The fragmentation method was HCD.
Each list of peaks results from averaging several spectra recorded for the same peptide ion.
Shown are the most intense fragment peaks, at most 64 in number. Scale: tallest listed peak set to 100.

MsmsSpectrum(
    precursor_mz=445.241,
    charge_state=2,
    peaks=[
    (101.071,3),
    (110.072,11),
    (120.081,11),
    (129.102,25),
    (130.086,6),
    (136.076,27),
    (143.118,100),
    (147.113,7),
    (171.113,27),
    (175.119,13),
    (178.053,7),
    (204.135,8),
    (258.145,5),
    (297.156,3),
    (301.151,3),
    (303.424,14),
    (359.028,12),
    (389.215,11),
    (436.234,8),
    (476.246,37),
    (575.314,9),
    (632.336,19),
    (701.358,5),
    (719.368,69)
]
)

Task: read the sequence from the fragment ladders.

The precursor appears at m/z 445.241 with charge 2+; its neutral mass is 888.467 Da.

The y ions, taken from the C-terminus, build up from water plus a proton (19.018):
y1 147.113: +128.095 = K
y2 204.135: +57.022 = G
y4 389.215: +185.080 = perhaps A + N, or G + Q (order unknown)
y5 476.246: +87.031 = S
y6 575.314: +99.068 = V
y7 632.336: +57.022 = G
y8 719.368: +87.032 = S
Beyond the last y ion, up to the whole peptide (MH+): 170.11 = perhaps A + V, or G + L/I (order unknown)

In the b series, reading runs from the N-terminus and begins at a proton (1.007):
b2 171.113: +170.106 = perhaps A + V, or G + L/I (order unknown)
b3 258.145: +87.032 = S

From these steps alone: [gap 170.106]SGVS[gap 185.080]GK.

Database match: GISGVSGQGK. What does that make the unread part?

- GI: calculated 170.106, observed 170.106
- GQ: calculated 185.080, observed 185.080
Its calculated mass is 888.466 Da, and the precursor gives 888.467.

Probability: 0.99
Matched peaks: immonium Q at 101.071 | y1-H2O at 129.102 | y1-NH3 at 130.086 | a2 at 143.118 | y1 at 147.113 | b2 at 171.113 | y2 at 204.135 | b3 at 258.145 | b4-H2O at 297.156 | int. GVSG at 301.151 | y4 at 389.215 | precursor-H2O++ at 436.234 | y5 at 476.246 | y6 at 575.314 | y7 at 632.336 | y8-H2O at 701.358 | y8 at 719.368